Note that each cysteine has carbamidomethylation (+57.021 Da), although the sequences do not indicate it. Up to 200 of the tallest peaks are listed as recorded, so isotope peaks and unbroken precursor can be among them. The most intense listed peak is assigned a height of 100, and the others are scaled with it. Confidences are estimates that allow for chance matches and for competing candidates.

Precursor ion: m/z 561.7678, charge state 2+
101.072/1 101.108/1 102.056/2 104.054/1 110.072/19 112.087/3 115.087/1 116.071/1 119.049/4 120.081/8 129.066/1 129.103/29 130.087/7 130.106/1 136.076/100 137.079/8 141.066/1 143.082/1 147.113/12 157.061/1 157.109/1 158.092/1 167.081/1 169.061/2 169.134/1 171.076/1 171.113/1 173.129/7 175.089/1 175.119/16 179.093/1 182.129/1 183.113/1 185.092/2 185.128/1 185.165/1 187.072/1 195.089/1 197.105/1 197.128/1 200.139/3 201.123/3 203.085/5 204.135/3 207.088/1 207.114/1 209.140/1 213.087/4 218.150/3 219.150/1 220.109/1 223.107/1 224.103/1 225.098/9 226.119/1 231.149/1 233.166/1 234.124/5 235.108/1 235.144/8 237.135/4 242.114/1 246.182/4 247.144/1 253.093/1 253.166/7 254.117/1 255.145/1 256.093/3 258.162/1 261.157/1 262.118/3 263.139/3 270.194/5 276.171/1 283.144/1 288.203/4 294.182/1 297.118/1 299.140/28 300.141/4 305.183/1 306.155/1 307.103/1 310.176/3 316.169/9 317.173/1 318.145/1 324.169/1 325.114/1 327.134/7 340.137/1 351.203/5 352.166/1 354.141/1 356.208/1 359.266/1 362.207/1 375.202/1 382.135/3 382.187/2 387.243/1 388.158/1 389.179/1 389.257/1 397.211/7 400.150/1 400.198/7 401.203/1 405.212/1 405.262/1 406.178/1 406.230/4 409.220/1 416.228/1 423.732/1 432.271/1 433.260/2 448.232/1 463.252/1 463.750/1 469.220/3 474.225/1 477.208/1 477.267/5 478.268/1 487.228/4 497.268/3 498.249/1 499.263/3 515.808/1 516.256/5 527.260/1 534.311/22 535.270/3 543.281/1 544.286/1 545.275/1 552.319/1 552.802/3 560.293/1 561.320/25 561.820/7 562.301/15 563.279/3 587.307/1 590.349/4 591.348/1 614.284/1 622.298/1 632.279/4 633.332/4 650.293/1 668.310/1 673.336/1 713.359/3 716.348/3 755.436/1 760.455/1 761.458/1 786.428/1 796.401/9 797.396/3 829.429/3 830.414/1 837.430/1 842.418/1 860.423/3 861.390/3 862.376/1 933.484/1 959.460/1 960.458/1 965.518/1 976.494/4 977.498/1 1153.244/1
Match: YYYVHSYK
Certainty: near certain, 99%
Other candidates: none close
Modifications: none; Molecular formula: C56H71N11O14; Mass error: +2.5 ppm; Share of listed intensity explained: 46%; Backbone bonds with an ion: 6 of 7; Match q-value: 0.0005; From protein: Imidazole glycerol phosphate synthase hisHF (his-6, Q1K5X9); Species: Neurospora crassa; Order taken from the database: V4-H5
Fragment matches: imm(K) (101.108), imm(H) (110.072), y1-H2O (129.103), y1-NH3 (130.087), y1-H2O isotope (130.106), imm(Y) (136.076), imm(Y) isotope (137.079), y1 (147.113), HS-CO internal (197.105), HS-H2O internal (207.088), VH-CO internal (209.140), HS internal (225.098), YV-CO internal (235.144), VH internal (237.135), YV internal (263.139), a2 (299.140), a2 isotope (300.141), VHS-H2O internal (306.155), y2 (310.176), VHS internal (324.169), b2 (327.134), y3 (397.211), YVH internal (400.198), YVH internal isotope (401.203), YVHS internal (487.228), y4-H2O (516.256), y5 (633.332), y6 (796.401), y7 (959.460), y7 isotope (960.458)

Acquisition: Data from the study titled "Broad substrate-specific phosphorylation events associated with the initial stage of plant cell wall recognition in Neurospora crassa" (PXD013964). The biological material was derived from Neurospora crassa. Recorded for this sample: strain: FGSC 2489; genotype: wild type; medium: Vogel's salts, pre-grown on 2% sucrose; treatment: D-galacturonic acid + L-rhamnose; dose: 1 mM each; time: 2 minute. Protease used: trypsin. The instrument in this experiment was Q Exactive.